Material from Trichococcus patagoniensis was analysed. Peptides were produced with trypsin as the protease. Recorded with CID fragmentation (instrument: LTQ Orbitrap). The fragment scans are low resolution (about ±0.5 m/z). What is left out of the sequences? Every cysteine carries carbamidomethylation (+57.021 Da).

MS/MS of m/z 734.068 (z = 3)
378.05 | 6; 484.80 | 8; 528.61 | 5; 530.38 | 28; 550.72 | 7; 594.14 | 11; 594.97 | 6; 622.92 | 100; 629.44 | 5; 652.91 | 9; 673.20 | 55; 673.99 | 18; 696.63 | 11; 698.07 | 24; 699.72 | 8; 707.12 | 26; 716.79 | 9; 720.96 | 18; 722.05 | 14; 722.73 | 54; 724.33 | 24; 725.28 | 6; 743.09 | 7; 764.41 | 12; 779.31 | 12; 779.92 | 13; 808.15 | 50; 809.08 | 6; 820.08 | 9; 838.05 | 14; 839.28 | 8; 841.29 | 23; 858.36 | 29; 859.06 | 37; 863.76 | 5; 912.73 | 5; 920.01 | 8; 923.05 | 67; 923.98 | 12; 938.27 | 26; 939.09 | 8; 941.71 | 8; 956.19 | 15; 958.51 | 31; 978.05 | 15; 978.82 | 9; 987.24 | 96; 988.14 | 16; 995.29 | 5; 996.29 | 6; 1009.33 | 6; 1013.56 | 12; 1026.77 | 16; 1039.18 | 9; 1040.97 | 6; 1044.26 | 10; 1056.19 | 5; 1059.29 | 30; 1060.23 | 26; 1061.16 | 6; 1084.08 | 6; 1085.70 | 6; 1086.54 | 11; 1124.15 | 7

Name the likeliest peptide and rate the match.
LNGAETGVLTGKPVVM(+15.99)NGSLAR
Conf.: 0.99
Competing matches: none in contention

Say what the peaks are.
| m/z | ion |
|---|---|
| 530.38 | y10++ |
| 622.92 | y12++ |
| 673.20 | y13++ |
| 696.63 | y21+++ |
| 724.33 | b8-H2O |
| 764.41 | y7 |
| 779.92 | y15++ |
| 808.15 | y16++ |
| 858.36 | y17++ |
| 923.05 | y18++ |
| 958.51 | y19++ |
| 978.05 | b20++ or y20-H2O++ |
| 987.24 | y20++ |
| 1013.56 | b11 or b21++ |
| 1044.26 | y21++ |

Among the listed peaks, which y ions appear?
y7, y10, y12, y13, y15, y16, y17, y18, y19, y20 and y21.

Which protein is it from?
Glutamate dehydrogenase (C8U37_101216, A0A2T5IRC4), residues 187 to 208.

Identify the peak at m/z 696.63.
The signal at m/z 696.63 corresponds to y21+++, namely the last 21 residues (NGAETGVLTGKPVVMNGSLAR), charge 3+.

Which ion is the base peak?
Peak at m/z 622.92, assigned y12++: the last 12 residues (GKPVVMNGSLAR), charge 2+.